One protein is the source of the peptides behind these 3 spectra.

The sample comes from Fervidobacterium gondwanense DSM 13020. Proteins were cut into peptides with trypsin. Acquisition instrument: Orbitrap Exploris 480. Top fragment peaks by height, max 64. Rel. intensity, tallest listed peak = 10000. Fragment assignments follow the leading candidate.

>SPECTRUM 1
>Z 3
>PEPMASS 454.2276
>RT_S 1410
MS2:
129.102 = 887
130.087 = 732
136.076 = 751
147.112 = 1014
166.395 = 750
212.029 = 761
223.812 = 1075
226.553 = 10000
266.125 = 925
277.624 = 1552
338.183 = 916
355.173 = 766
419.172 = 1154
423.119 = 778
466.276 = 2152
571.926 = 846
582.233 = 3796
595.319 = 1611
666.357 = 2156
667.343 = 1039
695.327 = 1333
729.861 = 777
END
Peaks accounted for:
- y1 +K, 147.112
- y3 +YR, 466.276
- y4 +E, 595.319
- y5 +A, 666.357
- b3 +M(ox)RD, 419.172
- b4 +Y, 582.233
- y1-H2O, 129.102
- y1-NH3, 130.087
- b3-CH4SO, 355.173
- imm Y, 136.076
Matches:
1. M(ox)RDYLAEYRK [secure, 99%]

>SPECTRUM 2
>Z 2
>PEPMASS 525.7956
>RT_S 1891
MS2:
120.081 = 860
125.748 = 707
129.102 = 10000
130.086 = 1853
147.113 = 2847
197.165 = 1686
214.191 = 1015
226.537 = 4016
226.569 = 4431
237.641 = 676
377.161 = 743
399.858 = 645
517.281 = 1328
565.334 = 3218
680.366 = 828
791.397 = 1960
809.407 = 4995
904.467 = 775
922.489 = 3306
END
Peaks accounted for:
- y1 +K, 147.113
- y5, 565.334
- y6 +D, 680.366
- y7 +E, 809.407
- y8 +I, 922.489
- b7, 791.397
- b8 +I, 904.467
- y1-H2O, 129.102
- y1-NH3, 130.086
- a2, 214.191
- p-NH3^2+, 517.281
- imm F, 120.081
Matches:
1. KIEDFGTIK [secure, 99%]

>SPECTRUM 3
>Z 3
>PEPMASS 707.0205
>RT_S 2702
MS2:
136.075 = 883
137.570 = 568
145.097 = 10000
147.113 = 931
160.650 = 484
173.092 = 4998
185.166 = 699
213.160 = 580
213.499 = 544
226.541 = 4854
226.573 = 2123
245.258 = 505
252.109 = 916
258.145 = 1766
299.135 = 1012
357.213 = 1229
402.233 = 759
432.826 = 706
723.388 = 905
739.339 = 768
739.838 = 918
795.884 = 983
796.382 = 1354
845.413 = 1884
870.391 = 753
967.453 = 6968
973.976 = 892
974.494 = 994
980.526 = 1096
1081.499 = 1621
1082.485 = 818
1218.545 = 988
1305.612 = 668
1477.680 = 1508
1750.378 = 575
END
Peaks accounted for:
- y1 +K, 147.113
- y7, 870.391
- y8 +P, 967.453
- y9 +N, 1081.499
- y10 +H, 1218.545
- y11 +S, 1305.612
- y13 +TA, 1477.680
- y13^2+, 739.339
- y14^2+ +I, 795.884
- y15^2+ +V, 845.413
- y18^2+ +SGI, 973.976
- b2 +TA, 173.092
- b4-H2O, 299.135
- a2, 145.097
- int. IV-CO, 185.166
- int. IV, 213.160
- int. HN, 252.109
- int. SGI, 258.145
- int. SGIV, 357.213
- imm Y, 136.075
- y13^2+ 13C, 739.838
- y14^2+ 13C, 796.382
Matches:
1. TASGIVITASHNPPEYNGYK [secure, 99%]

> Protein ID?
Phosphoglucomutase (SAMN02745226_01092, A0A1M7SMK2).

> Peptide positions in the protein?
MRDYLAEYRK (1-10), TASGIVITASHNPPEYNGYK (138-157), KIEDFGTIK (180-188).

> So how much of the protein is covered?
They cover 7% of the protein, 39 of its 573 residues.